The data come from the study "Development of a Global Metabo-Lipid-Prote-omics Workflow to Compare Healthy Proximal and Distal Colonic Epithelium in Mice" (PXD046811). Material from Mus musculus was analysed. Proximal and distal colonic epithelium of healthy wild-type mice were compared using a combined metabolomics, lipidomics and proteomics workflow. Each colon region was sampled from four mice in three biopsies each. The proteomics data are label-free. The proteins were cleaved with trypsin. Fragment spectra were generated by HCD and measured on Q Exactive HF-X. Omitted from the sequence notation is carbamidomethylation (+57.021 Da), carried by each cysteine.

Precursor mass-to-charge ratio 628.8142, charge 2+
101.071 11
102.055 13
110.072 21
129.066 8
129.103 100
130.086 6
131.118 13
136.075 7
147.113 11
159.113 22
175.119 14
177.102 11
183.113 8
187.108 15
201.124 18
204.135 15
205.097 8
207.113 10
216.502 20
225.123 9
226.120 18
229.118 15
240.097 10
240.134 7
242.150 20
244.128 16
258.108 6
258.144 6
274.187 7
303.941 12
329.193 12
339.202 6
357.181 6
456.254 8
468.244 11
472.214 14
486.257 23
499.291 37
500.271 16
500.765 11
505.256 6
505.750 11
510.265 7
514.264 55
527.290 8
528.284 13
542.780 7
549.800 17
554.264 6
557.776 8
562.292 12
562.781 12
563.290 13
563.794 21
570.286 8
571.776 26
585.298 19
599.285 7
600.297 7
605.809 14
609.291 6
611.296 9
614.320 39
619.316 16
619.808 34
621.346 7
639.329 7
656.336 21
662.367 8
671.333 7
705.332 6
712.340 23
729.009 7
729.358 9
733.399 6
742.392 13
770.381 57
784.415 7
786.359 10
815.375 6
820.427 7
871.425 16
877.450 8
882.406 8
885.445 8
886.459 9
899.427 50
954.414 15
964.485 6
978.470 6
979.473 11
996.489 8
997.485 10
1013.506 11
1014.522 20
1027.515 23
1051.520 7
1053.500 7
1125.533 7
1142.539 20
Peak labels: 147.113: y1, 204.135: y2, 225.123: b2, 510.265: b4, 954.414: b8, 1053.500: b9, 129.103: y1-H2O, 130.086: y1-NH3, 187.108: y2-NH3, 600.297: y6-H2O, 207.113: b2-H2O, 619.808: precursor-H2O²⁺, 101.071: Imm-Q, 102.055: Imm-E
Candidate: (pyro)-QLREEGEEVGK (confidence 90%)
Formula: C52H85N15O21; Calculated mass: 1255.6044 Da; Share of listed intensity explained: 18%; Bond coverage: 5 of 10; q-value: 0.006; Species: Mus musculus; Order taken from the database: Q1-L2, R3-E4, E5-E8